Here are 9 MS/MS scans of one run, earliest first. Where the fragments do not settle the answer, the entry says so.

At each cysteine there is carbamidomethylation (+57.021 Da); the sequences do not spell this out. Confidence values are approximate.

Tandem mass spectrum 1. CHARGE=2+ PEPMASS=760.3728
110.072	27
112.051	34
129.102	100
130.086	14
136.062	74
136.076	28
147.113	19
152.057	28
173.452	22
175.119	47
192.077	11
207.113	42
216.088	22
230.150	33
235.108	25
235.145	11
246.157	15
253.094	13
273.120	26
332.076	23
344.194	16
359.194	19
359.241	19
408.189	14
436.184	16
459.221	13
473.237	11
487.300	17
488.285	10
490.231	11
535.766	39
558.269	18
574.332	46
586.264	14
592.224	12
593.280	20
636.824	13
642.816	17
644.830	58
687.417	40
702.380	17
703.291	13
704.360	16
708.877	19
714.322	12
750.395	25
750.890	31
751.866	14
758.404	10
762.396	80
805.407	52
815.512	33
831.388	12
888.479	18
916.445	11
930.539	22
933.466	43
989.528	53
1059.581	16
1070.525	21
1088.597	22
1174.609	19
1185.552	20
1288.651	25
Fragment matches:
175.119,y1
246.157,y2
359.241,y3
488.285,y4
704.360,y6
805.407,y7
933.466,y8
1070.525,y9
535.766,y9^2+
1185.552,y10
593.280,y10^2+
642.816,y11^2+
235.108,b2
586.264,b5
714.322,b6
408.189,b7^2+
916.445,y8-NH3
207.113,a2
558.269,a5
110.072,H immonium
136.076,Y immonium
Leading candidate: AYVDHQTSEEIAR via the M+1 peak
Estimated confidence: 90%
Observed mass: 1518.731 Da (M+1 peak)

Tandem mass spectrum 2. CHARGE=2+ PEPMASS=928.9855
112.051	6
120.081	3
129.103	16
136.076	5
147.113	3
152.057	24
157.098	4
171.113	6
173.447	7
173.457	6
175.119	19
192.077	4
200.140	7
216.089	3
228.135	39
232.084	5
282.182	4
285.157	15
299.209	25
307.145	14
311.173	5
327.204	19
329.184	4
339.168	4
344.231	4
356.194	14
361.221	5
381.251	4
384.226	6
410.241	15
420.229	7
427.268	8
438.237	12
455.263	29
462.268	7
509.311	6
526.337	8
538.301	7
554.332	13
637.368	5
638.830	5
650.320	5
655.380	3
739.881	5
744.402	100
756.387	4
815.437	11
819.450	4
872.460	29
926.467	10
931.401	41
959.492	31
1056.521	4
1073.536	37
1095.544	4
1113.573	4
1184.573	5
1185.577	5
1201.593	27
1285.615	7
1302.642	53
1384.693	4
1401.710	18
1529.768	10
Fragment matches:
175.119,y1
361.221,y3
462.268,y4
744.402,y8
815.437,y9
872.460,y10
959.492,y11
1073.536,y12
1201.593,y13
1302.642,y14
1401.710,y15
1529.768,y16
171.113,b2
228.135,b3
327.204,b4
455.263,b5
554.332,b6
655.380,b7
1184.573,y13-NH3
1285.615,y14-NH3
1384.693,y15-NH3
756.387,y16-H2O^2+
438.237,b5-NH3
637.368,b7-H2O
1095.544,b12-NH3
200.140,a3
299.209,a4
427.268,a5
526.337,a6
129.103,GV-CO internal
157.098,GV internal
285.157,GVQ internal
311.173,QVT-H2O internal
329.184,QVT internal
356.194,AGVQ internal
384.226,GVQV internal
1185.577,y13-NH3 M+1
Leading candidate: VAGVQVTQNSGAPGGATSVR via the M+1 peak
Estimated confidence: 99%
Observed mass: 1855.956 Da (M+1 peak)

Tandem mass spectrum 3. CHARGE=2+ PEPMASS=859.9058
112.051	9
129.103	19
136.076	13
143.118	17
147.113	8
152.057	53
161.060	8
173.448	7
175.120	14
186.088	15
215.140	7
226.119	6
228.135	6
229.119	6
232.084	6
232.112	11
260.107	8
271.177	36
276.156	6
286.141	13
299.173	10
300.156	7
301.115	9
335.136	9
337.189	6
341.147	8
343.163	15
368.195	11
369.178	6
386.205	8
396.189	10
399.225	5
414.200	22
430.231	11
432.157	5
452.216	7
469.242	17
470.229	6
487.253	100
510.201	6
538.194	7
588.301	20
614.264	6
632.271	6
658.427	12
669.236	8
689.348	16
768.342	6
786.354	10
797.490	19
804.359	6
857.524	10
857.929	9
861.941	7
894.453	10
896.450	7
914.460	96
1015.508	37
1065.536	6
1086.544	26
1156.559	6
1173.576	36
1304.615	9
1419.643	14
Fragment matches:
147.113,y1
276.156,y2
487.253,y4
588.301,y5
689.348,y6
914.460,y8
1015.508,y9
1086.544,y10
1173.576,y11
1304.615,y12
1419.643,y13
186.088,b3
299.173,b4
414.200,b5
632.271,b7
804.359,b9
129.103,y1-H2O
469.242,y4-H2O
470.229,y4-NH3
896.450,y8-H2O
1156.559,y11-NH3
396.189,b5-H2O
614.264,b7-H2O
786.354,b9-H2O
271.177,a4
386.205,a5
226.119,PQ internal
228.135,GGI internal
229.119,ID internal
286.141,GID internal
300.156,TTP internal
341.147,PNE internal
343.163,GGID internal
Leading candidate: AGGIDMSATPQTTPNEK via the M+1 peak
Estimated confidence: 99%
Observed mass: 1717.797 Da (M+1 peak)

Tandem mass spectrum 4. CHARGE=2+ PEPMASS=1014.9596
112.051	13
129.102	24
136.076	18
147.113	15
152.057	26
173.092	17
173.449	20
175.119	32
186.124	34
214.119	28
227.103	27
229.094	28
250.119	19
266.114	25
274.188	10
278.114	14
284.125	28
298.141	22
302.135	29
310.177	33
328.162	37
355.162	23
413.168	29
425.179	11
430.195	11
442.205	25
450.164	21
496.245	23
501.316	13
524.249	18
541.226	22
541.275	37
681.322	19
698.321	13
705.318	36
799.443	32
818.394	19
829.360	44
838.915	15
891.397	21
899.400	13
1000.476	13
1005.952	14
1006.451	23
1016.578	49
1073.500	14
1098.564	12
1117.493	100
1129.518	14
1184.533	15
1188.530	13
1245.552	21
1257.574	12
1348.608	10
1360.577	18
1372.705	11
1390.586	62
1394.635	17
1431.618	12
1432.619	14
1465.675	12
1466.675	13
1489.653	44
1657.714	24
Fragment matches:
147.113,y1
310.177,y2
496.245,y4
681.322,y6
1000.476,y9
1129.518,y10
1257.574,y11
1394.635,y12
1465.675,y13
818.394,y15^2+
278.114,b2
450.164,b4
899.400,b8
1184.533,b11
129.102,y1-H2O
250.119,a2
1005.952,p-NH3^2+
136.076,Y immonium
1006.451,p-NH3^2+ M+1
1466.675,y13 M+1
Leading candidate: NYDGIAHQEGVYGQGEYK via the M+1 peak
Estimated confidence: 99%
Observed mass: 2027.905 Da (M+1 peak)

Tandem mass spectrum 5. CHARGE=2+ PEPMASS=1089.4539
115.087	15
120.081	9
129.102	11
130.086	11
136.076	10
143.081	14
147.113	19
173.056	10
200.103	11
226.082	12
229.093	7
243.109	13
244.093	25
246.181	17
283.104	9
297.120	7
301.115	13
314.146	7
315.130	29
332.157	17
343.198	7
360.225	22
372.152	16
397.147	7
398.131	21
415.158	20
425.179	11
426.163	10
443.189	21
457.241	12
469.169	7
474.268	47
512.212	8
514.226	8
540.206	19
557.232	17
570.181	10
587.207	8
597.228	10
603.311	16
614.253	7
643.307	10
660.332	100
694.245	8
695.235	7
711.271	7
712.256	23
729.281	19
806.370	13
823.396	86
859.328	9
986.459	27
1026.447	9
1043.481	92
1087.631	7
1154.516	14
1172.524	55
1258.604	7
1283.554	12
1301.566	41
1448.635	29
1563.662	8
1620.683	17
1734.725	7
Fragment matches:
147.113,y1
246.181,y2
360.225,y3
474.268,y4
603.311,y5
660.332,y6
823.396,y7
986.459,y8
1043.481,y9
1172.524,y10
1301.566,y11
1448.635,y12
1563.662,y13
1620.683,y14
1734.725,y15
143.081,b2
200.103,b3
315.130,b4
443.189,b5
557.232,b6
614.253,b7
729.281,b8
129.102,y1-H2O
130.086,y1-NH3
343.198,y3-NH3
457.241,y4-NH3
643.307,y6-NH3
806.370,y7-NH3
1026.447,y9-NH3
1154.516,y10-H2O
1283.554,y11-H2O
297.120,b4-H2O
425.179,b5-H2O
426.163,b5-NH3
540.206,b6-NH3
597.228,b7-NH3
711.271,b8-H2O
712.256,b8-NH3
859.328,b9-NH3
115.087,a2
173.056,GD internal
229.093,NN internal
243.109,QN internal
244.093,DQ internal
301.115,GDQ internal
372.152,AGDQ internal
415.158,GDQN internal
120.081,F immonium
136.076,Y immonium
Leading candidate: AAGDQNGDFEEGYYGENNVK via the M+1 peak
Estimated confidence: 99%
Observed mass: 2176.893 Da (M+1 peak)

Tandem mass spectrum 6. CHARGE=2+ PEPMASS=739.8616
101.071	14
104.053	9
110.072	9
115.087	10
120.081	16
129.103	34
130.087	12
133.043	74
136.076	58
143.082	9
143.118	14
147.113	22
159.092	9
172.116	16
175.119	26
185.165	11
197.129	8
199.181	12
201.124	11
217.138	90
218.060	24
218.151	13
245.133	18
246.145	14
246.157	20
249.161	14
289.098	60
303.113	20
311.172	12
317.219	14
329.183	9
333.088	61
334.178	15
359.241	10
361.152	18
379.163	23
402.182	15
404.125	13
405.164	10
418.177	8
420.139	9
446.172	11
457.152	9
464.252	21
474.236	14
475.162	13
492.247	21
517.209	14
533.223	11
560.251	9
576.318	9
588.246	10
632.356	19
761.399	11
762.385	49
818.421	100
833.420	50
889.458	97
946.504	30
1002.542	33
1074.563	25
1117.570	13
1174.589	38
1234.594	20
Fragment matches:
175.119,y1
246.157,y2
359.241,y3
632.356,y5
761.399,y6
818.421,y7
889.458,y8
1002.542,y9
1117.570,y10
1174.589,y11
143.082,b2
303.113,b3
475.162,b5
588.246,b6
457.152,b5-H2O
115.087,a2
560.251,a6
289.098,ACG internal
333.088,CGD internal
404.125,ACGD internal
446.172,CGDL internal
133.043,C(cam) immonium
Leading candidate: AACGDLAGECLIAR via the M+2 peak
Estimated confidence: 90%
Observed mass: 1477.709 Da (M+2 peak)

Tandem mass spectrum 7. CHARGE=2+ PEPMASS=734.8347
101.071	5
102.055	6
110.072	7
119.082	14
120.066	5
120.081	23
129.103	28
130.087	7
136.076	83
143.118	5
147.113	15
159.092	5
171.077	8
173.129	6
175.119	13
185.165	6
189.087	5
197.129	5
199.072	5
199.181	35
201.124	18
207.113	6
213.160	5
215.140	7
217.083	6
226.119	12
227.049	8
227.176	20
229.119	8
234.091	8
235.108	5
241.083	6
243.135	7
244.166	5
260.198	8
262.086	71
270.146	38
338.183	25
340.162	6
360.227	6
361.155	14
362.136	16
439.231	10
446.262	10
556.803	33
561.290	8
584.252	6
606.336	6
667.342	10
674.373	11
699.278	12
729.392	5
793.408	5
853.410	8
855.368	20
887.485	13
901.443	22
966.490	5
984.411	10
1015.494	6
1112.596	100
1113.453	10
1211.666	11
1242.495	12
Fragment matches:
147.113,y1
360.227,y3
901.443,y7
1015.494,y8
217.083,b2
129.103,y1-H2O
130.087,y1-NH3
199.072,b2-H2O
362.136,b3-H2O
189.087,a2
102.055,E immonium
136.076,Y immonium
159.092,W immonium
Leading candidate: DTYANPEEWNVK via the M+3 peak
Estimated confidence: 75%
Observed mass: 1467.655 Da (M+3 peak)

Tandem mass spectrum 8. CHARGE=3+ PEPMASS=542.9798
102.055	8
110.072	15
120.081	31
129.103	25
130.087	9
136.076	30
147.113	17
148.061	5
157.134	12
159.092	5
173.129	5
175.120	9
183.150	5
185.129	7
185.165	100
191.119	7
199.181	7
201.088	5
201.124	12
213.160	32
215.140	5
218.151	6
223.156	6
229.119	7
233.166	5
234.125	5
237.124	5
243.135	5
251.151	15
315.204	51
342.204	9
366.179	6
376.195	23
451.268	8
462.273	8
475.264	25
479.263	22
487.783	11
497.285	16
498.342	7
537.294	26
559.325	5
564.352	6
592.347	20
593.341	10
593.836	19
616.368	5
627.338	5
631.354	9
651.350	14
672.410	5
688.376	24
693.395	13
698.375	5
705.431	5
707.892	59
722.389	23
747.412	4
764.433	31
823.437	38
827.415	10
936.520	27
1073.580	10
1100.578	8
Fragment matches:
147.113,y1
218.151,y2
315.204,y3
462.273,y4
722.389,y6
823.437,y7
936.520,y8
1073.580,y9
537.294,y9^2+
593.836,y10^2+
651.350,y11^2+
707.892,y12^2+
764.433,y13^2+
213.160,b2
129.103,y1-H2O
130.087,y1-NH3
201.124,y2-NH3
185.165,a2
215.140,IT internal
223.156,IH-CO internal
229.119,LD internal
251.151,IH internal
342.204,LLD internal
366.179,DIH internal
479.263,LDIH internal
110.072,H immonium
120.081,F immonium
136.076,Y immonium
Leading candidate: VLLDIHITPYFPAK
Estimated confidence: 99%
Observed mass: 1625.918 Da; Termini: one end was not made by the enzyme

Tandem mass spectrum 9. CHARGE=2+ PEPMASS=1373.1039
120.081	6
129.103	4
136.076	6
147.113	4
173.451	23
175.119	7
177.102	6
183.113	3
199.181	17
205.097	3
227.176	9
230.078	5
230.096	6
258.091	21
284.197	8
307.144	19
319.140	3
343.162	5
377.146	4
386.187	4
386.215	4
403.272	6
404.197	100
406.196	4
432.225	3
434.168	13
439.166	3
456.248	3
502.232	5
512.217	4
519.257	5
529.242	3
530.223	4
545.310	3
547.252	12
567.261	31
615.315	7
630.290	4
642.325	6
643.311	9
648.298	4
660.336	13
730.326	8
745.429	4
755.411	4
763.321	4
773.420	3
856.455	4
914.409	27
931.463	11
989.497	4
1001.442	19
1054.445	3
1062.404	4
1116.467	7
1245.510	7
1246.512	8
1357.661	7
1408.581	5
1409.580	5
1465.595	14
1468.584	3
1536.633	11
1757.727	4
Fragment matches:
147.113,y1
307.144,y2
404.197,y3
567.261,y4
730.326,y5
914.409,y7
1001.442,y8
1116.467,y9
1245.510,y10
1408.581,y11
1465.595,y12
1536.633,y13
227.176,b2
284.197,b3
545.310,b5
660.336,b6
773.420,b7
989.497,b9
129.103,y1-H2O
386.187,y3-H2O
642.325,b6-H2O
643.311,b6-NH3
755.411,b7-H2O
856.455,b8-H2O
199.181,a2
745.429,a7
177.102,GF-CO internal
205.097,GF internal
230.078,ND internal
230.096,PC-CO internal
258.091,PC internal
319.140,GFN internal
343.162,NDL internal
377.146,FND internal
432.225,IGFN internal
434.168,GFND internal
120.081,F immonium
136.076,Y immonium
1246.512,y10 M+1
1409.580,y11 M+1
Leading candidate: IIGFNDLTN[Deamidated]GYAGYEDSPSYYPCK
Estimated confidence: 90%
Observed mass: 2744.193 Da

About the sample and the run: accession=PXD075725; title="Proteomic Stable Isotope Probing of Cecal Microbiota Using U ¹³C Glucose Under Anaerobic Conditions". Proteomic stable isotope probing was used to identify active members of mouse cecal microbiota that assimilate carbon from glucose. Cecal microbiota were incubated anaerobically in deoxygenated M9 medium with 100% U-13C glucose, and proteins were analysed by metaproteomics to measure 13C incorporation. Experimental condition: organism: mouse cecal microbiota; treatment: 100% U-13C glucose labelling; medium: deoxygenated M9 medium with 0.3 g/L sodium thioglycolate; setting: anaerobic incubation. The proteins had been digested by trypsin. Tandem mass spectra were obtained on Orbitrap Fusion Lumos by means of HCD fragmentation.